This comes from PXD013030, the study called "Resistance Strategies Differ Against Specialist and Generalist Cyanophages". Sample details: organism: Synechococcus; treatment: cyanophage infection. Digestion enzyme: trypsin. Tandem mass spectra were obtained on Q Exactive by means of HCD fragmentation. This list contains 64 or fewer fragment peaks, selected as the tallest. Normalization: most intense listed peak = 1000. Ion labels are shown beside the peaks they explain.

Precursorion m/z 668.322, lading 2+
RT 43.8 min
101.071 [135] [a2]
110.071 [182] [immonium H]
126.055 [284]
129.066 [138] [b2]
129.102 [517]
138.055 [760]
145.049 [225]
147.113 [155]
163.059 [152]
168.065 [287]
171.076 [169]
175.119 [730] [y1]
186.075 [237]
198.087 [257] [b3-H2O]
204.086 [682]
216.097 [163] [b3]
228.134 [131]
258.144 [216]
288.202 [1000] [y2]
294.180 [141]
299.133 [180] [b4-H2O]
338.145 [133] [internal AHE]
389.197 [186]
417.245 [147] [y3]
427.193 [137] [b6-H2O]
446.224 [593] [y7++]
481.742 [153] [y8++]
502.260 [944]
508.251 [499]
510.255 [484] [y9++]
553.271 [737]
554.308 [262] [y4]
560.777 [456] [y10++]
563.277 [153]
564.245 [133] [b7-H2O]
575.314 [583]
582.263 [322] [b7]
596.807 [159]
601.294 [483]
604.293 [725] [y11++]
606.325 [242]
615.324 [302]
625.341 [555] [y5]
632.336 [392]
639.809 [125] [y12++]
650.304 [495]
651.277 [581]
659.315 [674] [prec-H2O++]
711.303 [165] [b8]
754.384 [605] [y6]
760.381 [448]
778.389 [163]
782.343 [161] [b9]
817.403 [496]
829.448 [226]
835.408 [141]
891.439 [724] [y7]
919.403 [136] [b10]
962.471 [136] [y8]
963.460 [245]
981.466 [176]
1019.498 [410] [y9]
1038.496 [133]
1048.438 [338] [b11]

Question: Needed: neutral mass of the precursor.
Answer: Using (m/z − 1.00728) × 2, the mass is 1334.629 Da.

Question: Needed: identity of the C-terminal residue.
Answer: Arginine (R)

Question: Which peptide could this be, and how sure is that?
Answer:
  GASTGAHEAHELR (0.99)

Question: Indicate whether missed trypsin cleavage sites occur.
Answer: None were missed.

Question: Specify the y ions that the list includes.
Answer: y1, y2, y3, y4, y5, y6, y7, y8, y9, y10, y11 and y12.